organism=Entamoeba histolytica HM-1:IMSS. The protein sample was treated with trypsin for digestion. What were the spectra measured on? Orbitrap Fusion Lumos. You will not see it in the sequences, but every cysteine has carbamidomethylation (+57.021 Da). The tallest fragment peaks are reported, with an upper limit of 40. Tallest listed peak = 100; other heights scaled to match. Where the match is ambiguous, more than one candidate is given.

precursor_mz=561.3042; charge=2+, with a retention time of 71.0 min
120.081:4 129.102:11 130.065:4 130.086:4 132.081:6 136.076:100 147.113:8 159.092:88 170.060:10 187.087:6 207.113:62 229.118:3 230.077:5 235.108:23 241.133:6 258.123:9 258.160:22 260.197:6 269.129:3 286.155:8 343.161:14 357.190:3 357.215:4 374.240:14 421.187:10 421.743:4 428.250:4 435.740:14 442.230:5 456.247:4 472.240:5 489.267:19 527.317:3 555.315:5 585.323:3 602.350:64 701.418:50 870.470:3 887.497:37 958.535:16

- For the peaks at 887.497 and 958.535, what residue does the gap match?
  The match is alanine (A): gap 71.038, residue mass 71.037.

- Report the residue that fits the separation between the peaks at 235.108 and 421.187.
  Gap of 186.079 observed, consistent with residue mass 186.079 for tryptophan (W).

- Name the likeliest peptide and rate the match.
  YAWVLDNLK
Confidence: 99%

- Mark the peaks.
  y1 at 147.113 | y2 at 260.197 | y3 at 374.240 | y4 at 489.267 | y5 at 602.350 | y6 at 701.418 | y7 at 887.497 | y8 at 958.535 | b2 at 235.108 | b3 at 421.187 | y1-H2O at 129.102 | y1-NH3 at 130.086 | y3-NH3 at 357.215 | y4-NH3 at 472.240 | y5-NH3 at 585.323 | y7-NH3 at 870.470 | y7-NH3^2+ at 435.740 | a2 at 207.113 | internal LD at 229.118 | internal DN at 230.077 | internal AW at 258.123 | internal WV-CO at 258.160 | internal WV at 286.155 | internal LDN at 343.161 | internal AWV at 357.190 | internal VLDN at 442.230 | internal LDNL at 456.247 | Y immonium at 136.076 | W immonium at 159.092

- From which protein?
  Elongation factor 1-alpha (EHI_011210, P31018), residues 56 to 64 (not unique: other genes encoding it, 1).

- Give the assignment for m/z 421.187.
  m/z 421.187, ion b3, the first 3 residues (YAW), charge 1+.

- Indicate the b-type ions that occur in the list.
  b2 and b3.

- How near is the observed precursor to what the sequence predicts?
  The deviation from the calculated m/z of 561.3031 is +1.9 ppm.